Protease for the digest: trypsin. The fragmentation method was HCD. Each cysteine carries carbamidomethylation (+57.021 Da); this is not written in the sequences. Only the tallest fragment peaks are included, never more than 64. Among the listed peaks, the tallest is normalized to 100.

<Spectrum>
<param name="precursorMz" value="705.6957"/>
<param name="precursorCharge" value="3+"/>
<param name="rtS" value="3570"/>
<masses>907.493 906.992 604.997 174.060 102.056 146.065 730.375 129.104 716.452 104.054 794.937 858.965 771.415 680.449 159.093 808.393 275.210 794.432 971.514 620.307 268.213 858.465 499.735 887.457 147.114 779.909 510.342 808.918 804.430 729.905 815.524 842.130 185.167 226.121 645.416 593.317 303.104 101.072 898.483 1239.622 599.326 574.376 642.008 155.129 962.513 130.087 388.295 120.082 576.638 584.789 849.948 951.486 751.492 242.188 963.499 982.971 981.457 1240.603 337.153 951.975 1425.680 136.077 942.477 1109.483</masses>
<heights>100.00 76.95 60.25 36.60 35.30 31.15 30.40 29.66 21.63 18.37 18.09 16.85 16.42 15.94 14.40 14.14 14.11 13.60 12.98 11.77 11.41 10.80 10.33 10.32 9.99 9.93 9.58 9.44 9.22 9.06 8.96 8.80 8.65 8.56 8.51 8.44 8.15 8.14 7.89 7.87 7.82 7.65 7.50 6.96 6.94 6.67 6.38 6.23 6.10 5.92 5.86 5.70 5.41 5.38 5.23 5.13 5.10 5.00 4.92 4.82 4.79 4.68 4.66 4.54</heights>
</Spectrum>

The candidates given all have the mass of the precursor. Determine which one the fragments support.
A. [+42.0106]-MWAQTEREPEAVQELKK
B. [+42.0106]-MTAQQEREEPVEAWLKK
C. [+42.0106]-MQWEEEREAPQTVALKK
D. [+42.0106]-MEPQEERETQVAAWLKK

D - [+42.0106]-MEPQEERETQVAAWLKK. Counting the matched b and y ions gives 5 for A, 7 for B, 6 for C and 13 for D.

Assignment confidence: 99%
Fragment annotation: 147.114 y1, 275.210 y2, 388.295 y3, 574.376 y4, 645.416 y5, 716.452 y6, 815.524 y7, 794.432 y13^2+, 858.465 y14^2+, 906.992 y15^2+, 604.997 y15^3+, 971.514 y16^2+, 174.060 b1, 303.104 b2, 129.104 y1-H2O, 130.087 y1-NH3, 849.948 y14-NH3^2+, 898.483 y15-NH3^2+, 962.513 y16-H2O^2+, 146.065 a1, 101.072 imm. Q, 102.056 imm. E, 104.054 imm. M, 159.093 imm. W, 794.937 y13^2+ 13C, 858.965 y14^2+ 13C, 907.493 y15^2+ 13C